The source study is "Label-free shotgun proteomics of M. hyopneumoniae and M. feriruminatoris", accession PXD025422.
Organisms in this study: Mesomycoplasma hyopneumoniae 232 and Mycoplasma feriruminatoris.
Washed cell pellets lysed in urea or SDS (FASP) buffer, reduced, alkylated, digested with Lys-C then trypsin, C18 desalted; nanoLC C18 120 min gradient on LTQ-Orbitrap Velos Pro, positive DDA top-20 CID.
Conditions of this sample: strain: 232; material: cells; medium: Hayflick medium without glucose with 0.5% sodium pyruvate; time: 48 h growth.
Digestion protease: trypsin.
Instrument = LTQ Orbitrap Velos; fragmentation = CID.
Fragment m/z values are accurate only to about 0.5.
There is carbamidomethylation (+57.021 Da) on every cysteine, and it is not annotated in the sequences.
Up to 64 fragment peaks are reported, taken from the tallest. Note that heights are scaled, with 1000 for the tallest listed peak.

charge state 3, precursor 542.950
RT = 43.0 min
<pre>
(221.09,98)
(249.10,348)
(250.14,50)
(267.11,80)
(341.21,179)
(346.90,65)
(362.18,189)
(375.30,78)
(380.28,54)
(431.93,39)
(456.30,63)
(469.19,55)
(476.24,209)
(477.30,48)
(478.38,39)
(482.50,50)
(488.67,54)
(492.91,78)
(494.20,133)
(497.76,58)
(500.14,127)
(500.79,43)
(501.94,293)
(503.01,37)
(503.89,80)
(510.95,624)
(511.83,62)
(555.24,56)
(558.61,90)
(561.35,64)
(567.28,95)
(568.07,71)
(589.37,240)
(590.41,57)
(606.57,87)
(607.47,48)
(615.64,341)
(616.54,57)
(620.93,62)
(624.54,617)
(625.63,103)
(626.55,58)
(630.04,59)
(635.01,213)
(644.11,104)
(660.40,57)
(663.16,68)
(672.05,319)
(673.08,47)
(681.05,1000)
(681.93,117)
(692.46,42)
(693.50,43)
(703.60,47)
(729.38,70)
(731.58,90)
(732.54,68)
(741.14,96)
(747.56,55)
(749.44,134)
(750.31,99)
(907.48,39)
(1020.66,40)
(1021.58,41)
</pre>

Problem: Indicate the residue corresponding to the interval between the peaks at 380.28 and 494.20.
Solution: Peak-to-peak difference 113.92; matches asparagine (N), residue mass 114.04.

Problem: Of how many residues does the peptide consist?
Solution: 15 residues.

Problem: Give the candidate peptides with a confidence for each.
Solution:
1. EHINIGTIGHVDHGK - near certain

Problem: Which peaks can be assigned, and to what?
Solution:
- 341.21: y3
- 456.30: y4
- 555.24: y5
- 692.46: y6
- 375.30: y7++
- 431.93: y8++
- 482.50: y9++
- 1020.66: y10
- 510.95: y10++
- 567.28: y11++
- 624.54: y12++
- 681.05: y13++
- 500.14: y14+++
- 267.11: b2
- 380.28: b3
- 494.20: b4
- 644.11: b12++
- 501.94: y10-H2O++
- 672.05: y13-H2O++
- 249.10: b2-H2O
- 362.18: b3-H2O
- 476.24: b4-H2O
- 589.37: b5-H2O
- 635.01: b12-H2O++
- 749.44: y7 or y14++
- 590.41: b5-H2O iso1

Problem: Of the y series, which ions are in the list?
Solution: y3, y4, y5, y6, y7, y8, y9, y10, y11, y12, y13 and y14.

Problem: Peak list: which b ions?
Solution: b2, b3, b4 and b12.